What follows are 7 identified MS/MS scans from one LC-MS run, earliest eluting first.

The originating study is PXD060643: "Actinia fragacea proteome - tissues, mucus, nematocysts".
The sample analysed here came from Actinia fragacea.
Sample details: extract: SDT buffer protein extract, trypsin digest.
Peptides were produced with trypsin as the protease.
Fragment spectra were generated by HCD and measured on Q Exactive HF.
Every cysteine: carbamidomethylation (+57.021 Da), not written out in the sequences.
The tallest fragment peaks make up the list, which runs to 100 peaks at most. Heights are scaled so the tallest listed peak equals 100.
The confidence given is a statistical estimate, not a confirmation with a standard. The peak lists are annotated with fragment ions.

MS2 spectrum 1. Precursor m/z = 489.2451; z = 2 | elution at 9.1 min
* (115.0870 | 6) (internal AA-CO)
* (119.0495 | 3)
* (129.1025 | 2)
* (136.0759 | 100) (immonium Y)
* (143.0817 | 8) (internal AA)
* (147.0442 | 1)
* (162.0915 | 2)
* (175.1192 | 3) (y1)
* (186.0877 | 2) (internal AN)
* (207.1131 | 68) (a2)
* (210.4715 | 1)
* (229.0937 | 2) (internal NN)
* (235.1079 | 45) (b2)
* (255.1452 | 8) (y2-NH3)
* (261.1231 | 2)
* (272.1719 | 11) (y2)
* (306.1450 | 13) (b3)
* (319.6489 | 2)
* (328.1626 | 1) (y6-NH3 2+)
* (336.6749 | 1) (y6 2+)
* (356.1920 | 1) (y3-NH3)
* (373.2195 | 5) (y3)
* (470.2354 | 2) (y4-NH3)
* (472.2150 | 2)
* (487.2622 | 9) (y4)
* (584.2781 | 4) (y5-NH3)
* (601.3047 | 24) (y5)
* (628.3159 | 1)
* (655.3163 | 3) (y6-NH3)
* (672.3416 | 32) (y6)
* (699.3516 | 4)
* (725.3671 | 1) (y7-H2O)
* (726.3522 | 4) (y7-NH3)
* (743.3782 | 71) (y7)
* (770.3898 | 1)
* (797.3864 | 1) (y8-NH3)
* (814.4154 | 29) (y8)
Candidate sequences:
1. YAAANNTPR	99%
Monoisotopic mass: 976.4726 Da | Error: +3.1 ppm | Precursor neutral mass: 976.476 Da

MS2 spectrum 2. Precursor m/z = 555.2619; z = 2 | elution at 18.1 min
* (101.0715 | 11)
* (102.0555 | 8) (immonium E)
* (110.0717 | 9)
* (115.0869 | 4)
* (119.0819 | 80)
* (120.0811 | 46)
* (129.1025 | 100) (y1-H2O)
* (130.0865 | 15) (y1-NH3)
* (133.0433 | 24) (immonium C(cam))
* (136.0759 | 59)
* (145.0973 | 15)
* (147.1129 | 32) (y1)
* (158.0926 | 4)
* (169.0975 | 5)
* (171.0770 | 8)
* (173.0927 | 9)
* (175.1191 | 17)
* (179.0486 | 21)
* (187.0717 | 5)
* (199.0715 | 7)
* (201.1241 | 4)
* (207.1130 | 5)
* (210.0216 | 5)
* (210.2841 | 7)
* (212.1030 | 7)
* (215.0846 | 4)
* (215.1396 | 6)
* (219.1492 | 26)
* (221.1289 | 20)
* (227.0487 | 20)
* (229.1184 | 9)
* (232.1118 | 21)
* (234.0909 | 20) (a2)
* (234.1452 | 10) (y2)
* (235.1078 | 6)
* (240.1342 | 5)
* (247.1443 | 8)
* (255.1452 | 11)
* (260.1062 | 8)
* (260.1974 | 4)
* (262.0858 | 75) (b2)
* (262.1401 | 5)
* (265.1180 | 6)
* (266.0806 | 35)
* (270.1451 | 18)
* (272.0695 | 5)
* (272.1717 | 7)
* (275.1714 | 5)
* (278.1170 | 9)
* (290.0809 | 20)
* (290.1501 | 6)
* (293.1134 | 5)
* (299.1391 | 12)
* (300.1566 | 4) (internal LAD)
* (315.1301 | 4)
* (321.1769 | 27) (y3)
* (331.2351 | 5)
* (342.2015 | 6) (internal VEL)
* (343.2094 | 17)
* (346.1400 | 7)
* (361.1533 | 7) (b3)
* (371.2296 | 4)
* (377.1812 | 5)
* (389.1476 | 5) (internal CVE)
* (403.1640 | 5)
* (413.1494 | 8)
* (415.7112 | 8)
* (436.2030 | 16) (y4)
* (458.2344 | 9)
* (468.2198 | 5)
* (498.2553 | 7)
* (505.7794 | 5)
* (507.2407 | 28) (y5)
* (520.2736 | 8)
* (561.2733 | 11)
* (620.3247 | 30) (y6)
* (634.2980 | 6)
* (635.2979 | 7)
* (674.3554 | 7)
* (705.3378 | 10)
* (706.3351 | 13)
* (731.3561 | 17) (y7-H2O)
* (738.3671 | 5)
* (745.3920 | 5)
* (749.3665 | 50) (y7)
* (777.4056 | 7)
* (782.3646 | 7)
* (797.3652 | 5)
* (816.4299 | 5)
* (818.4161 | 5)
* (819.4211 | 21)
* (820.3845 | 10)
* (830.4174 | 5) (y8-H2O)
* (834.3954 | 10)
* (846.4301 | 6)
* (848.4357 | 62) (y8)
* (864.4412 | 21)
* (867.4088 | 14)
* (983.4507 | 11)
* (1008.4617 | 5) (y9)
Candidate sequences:
1. TCVELADSSK	99%
Monoisotopic mass: 1108.5070 Da | Error: +2.0 ppm | Precursor neutral mass: 1108.509 Da

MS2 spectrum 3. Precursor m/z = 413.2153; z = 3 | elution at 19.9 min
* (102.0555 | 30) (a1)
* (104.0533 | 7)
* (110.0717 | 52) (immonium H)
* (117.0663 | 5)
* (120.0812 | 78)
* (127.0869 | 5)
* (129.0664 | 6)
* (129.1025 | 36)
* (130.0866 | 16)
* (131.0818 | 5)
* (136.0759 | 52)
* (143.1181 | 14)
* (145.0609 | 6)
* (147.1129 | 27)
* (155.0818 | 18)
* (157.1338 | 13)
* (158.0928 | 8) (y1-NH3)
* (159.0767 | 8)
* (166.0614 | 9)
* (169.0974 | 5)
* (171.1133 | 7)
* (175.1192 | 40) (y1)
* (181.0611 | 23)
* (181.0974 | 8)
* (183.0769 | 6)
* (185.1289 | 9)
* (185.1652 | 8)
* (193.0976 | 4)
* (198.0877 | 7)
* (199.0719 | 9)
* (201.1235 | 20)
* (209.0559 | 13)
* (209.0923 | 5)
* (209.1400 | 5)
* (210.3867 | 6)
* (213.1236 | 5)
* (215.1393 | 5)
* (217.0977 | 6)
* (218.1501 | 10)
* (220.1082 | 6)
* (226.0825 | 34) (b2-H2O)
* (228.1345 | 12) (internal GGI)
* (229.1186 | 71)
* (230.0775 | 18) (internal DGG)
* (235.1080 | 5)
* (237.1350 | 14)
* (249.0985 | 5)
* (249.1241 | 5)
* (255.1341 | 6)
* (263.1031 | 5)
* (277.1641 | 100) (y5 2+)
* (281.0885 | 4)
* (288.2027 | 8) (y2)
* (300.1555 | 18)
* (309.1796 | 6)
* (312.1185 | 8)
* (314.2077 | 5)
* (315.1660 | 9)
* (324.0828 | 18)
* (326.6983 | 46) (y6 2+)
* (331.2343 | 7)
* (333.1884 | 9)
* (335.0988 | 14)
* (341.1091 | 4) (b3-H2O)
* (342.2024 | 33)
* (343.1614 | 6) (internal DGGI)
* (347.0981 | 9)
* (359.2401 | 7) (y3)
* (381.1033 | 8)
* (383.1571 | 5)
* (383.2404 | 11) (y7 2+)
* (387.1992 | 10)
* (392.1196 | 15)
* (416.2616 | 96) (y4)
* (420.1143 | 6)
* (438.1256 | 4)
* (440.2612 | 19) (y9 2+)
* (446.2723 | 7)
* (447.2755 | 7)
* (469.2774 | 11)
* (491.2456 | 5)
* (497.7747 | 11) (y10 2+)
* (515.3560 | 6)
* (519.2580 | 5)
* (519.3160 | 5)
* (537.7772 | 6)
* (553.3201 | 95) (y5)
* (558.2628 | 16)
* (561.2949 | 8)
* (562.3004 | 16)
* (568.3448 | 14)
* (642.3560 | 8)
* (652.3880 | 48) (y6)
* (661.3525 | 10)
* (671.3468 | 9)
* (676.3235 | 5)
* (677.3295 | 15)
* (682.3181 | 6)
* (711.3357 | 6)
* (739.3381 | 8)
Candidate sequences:
1. ENDGGIVHGAIR	99%
Monoisotopic mass: 1236.6211 Da | Error: +2.4 ppm | Precursor neutral mass: 1236.624 Da

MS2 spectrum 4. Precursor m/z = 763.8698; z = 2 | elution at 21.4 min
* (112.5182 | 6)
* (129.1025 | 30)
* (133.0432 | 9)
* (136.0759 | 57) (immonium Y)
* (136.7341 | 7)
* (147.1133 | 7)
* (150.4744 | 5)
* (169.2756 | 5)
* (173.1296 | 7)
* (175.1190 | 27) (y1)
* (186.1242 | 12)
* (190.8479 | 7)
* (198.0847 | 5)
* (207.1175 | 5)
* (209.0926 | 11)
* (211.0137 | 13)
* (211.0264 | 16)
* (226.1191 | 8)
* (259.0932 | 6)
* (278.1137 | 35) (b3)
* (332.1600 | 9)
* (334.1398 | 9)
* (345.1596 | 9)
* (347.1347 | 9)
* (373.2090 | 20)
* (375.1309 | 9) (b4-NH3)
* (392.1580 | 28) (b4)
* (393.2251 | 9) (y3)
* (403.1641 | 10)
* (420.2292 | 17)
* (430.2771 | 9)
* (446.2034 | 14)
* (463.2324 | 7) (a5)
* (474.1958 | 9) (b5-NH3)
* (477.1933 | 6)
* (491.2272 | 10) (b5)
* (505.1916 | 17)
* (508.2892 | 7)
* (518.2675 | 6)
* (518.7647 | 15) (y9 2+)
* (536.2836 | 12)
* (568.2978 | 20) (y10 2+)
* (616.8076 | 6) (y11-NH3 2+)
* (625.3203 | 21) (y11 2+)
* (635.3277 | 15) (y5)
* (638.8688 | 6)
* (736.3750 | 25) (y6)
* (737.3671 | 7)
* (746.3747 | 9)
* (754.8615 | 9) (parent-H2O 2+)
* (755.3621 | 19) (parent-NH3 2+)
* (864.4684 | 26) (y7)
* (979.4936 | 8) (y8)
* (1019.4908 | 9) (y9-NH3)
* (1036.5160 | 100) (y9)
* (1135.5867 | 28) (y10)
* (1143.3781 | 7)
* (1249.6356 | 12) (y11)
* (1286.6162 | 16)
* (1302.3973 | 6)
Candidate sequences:
1. GGYNVGDKTNQAFR	99%
Monoisotopic mass: 1525.7274 Da | Error: -1.5 ppm | Precursor neutral mass: 1525.725 Da

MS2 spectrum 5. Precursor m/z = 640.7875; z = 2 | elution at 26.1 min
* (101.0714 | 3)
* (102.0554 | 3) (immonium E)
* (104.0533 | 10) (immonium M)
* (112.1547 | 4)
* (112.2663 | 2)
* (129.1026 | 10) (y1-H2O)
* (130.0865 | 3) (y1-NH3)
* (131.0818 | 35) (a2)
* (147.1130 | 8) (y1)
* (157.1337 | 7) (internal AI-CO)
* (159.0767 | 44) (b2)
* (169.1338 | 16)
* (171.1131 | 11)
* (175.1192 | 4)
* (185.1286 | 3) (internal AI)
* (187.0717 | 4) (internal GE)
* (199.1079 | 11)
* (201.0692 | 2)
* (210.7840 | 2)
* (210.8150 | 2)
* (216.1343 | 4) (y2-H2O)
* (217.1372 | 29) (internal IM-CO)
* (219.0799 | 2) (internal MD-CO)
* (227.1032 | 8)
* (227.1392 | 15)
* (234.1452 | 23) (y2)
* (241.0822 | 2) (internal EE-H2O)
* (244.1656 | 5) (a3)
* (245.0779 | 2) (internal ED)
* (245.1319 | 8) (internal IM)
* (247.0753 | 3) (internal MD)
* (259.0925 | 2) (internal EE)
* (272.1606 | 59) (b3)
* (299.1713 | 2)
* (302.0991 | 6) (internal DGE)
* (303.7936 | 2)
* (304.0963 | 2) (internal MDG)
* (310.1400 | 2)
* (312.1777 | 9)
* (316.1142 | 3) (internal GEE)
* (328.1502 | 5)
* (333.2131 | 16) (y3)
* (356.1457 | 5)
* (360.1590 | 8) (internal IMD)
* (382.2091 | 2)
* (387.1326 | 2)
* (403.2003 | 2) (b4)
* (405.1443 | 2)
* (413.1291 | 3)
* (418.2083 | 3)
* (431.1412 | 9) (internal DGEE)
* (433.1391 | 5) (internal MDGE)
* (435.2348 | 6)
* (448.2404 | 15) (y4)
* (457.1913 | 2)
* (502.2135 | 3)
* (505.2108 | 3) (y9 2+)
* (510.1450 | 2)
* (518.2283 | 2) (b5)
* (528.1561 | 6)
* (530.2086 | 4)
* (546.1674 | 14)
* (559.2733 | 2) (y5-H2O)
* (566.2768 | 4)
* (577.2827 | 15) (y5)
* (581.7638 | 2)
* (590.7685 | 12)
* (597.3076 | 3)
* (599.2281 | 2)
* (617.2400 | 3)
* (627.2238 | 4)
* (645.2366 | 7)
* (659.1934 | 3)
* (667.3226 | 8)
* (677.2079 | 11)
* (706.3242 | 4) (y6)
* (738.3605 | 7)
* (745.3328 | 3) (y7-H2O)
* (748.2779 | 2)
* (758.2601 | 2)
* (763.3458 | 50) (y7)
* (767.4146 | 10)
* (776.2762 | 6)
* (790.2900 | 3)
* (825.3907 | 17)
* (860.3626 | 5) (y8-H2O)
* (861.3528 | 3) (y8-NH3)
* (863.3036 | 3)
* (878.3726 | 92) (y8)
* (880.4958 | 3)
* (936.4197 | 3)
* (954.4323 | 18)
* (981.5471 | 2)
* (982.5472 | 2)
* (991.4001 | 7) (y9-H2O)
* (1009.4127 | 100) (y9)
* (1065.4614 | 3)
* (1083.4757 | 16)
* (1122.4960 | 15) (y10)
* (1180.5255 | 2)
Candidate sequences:
1. SAIMDGEEDVSK	99%
Monoisotopic mass: 1279.5602 Da | Error: +0.2 ppm | Precursor neutral mass: 1279.560 Da

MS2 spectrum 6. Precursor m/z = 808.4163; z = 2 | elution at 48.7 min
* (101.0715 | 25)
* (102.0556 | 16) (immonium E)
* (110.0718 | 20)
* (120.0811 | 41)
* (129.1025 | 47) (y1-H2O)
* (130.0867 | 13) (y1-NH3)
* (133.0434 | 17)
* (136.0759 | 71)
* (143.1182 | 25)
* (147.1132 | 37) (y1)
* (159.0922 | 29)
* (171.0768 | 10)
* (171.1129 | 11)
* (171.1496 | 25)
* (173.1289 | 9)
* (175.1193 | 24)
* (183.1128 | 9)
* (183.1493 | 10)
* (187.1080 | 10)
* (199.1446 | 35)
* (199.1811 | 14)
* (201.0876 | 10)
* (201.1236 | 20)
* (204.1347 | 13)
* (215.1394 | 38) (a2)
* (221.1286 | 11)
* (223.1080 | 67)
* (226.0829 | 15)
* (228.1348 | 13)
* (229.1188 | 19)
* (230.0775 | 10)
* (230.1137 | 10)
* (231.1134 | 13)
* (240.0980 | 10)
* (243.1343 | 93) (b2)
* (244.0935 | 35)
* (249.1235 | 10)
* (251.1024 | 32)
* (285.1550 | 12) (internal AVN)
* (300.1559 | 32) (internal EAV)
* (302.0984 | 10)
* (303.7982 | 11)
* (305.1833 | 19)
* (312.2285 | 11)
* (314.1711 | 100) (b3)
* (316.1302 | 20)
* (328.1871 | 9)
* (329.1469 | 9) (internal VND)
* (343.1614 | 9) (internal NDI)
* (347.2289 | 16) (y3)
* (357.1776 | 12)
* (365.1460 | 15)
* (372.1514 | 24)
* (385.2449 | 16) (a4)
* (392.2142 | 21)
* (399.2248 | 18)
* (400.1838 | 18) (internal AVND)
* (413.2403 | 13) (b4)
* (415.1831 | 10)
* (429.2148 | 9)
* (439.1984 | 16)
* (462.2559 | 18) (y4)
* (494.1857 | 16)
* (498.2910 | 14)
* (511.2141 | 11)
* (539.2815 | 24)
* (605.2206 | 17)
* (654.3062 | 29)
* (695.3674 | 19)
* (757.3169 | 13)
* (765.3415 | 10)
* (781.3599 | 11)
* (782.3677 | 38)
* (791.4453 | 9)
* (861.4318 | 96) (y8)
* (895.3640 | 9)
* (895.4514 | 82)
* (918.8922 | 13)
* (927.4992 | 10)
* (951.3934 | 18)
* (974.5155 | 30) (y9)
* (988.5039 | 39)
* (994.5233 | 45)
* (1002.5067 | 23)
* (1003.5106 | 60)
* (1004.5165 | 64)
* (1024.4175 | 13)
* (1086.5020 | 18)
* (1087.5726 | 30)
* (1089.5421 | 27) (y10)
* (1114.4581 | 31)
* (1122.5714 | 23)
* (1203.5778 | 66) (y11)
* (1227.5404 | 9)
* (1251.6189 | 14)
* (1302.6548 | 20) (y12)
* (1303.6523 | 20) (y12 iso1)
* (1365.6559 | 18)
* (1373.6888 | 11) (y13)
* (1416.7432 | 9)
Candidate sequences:
1. IEAVNDIGNDIDTVK	99%
Monoisotopic mass: 1614.8101 Da | Error: +4.9 ppm | Precursor neutral mass: 1614.818 Da

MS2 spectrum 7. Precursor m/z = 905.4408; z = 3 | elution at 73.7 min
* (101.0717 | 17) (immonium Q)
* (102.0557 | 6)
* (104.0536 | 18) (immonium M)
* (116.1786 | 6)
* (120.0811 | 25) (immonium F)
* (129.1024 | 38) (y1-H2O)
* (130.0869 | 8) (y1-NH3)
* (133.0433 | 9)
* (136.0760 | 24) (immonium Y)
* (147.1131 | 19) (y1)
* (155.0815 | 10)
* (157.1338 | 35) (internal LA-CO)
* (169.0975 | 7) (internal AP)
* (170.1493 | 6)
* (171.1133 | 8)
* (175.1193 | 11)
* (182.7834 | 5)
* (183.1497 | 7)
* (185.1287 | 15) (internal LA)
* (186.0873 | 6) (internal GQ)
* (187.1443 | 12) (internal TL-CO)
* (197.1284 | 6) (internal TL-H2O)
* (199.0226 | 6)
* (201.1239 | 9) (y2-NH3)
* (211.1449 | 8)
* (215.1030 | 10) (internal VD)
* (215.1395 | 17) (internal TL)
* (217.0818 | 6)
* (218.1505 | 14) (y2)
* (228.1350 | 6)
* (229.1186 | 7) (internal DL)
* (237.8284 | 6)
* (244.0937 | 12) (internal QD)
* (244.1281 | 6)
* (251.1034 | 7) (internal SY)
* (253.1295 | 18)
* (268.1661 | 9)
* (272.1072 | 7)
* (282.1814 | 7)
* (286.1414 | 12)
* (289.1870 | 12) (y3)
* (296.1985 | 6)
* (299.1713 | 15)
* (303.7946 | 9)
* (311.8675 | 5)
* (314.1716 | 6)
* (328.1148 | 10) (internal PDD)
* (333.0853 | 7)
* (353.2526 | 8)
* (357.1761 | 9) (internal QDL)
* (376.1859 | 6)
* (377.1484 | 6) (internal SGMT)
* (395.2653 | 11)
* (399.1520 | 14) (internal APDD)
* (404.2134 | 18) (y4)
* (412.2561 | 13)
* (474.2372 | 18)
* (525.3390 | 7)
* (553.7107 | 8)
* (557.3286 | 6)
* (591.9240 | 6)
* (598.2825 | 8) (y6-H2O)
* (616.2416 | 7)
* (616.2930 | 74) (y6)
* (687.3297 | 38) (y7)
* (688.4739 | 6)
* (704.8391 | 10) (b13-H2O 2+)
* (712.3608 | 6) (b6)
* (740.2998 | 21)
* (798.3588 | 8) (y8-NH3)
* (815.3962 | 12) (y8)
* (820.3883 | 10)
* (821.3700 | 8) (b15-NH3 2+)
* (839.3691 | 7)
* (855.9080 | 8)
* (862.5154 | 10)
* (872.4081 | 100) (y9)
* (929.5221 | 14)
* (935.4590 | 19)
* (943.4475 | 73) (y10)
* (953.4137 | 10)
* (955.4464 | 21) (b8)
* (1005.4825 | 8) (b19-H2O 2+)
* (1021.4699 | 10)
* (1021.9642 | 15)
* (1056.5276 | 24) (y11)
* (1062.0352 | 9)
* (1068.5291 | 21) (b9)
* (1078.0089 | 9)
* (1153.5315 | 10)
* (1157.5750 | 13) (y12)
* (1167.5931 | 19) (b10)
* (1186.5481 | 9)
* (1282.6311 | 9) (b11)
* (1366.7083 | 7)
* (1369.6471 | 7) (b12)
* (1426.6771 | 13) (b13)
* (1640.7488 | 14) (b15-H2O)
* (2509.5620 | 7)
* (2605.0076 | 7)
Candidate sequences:
1. KFSVSYQDLVDSGMTLAGQAPDDAAK	99%
Monoisotopic mass: 2713.2905 Da | Error: +3.7 ppm | Precursor neutral mass: 2713.301 Da